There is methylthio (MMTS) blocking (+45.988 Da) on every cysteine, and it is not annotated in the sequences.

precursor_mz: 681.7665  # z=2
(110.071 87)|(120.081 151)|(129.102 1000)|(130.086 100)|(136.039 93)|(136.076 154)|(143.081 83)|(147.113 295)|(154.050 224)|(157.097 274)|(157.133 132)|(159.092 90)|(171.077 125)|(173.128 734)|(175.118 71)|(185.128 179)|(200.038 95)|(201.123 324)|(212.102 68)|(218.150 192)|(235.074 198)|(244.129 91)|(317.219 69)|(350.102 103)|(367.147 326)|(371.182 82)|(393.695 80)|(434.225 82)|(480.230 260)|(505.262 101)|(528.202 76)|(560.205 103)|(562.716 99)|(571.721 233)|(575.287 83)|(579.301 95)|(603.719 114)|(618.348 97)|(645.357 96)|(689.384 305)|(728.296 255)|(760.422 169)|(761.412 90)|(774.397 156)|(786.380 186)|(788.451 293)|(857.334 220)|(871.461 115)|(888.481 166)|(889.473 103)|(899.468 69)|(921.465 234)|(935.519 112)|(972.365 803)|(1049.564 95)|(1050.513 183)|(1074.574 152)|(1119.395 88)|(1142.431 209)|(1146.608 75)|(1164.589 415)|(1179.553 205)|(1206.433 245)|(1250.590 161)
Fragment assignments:
mz,ion
147.113,y1 +K
218.150,y2 +A
367.147,y3 +C
480.230,y4 +L
579.301,y5 +V
728.296,y6 +C
857.334,y7 +E
972.365,y8 +D
1119.395,y9 +M(ox)
560.205,y9^2
1206.433,y10 +S
603.719,y10^2
157.097,b2 +GV
244.129,b3 +S
130.086,y1-NH3
201.123,y2-NH3
528.202,y9-CH4SO^2
1142.431,y10-CH4SO
571.721,y10-CH4SO^2
129.102,a2
350.102,internal-SM(ox)D
Peptide matches:
1. GVSM(ox)DECVLCAK - 0.99
Mods: oxidation on M4
Mass error: +2.0 ppm
Intensity explained: 45%
Cleavages seen: 10 of 11
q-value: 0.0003
Order not fixed by the main ion series: G1-V2

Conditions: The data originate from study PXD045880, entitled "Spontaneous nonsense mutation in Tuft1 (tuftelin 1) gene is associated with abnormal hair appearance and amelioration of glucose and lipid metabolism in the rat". The biological material was derived from Rattus norvegicus. Digestion: trypsin. MS/MS on Orbitrap Exploris 480, fragmentation by HCD.